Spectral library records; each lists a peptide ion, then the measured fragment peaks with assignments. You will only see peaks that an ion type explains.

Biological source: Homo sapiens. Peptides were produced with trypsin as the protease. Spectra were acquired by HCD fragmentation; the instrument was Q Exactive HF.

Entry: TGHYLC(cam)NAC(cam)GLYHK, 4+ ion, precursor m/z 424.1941
129.103 | 0.89 [y1-H2O]
130.087 | 0.26 [y1-NH3]
133.043 | 0.54 [immonium C(cam)]
136.076 | 1.00 [immonium Y]
147.113 | 0.30 [y1]
266.161 | 0.22 [y2-H2O]
278.125 | 0.12 [b3-H2O]
284.172 | 0.32 [y2]
296.136 | 0.39 [b3]
447.235 | 0.22 [y3]
459.200 | 0.20 [b4]
617.344 | 0.44 [y5]
777.372 | 0.18 [y6]
Chance of being right: 0.99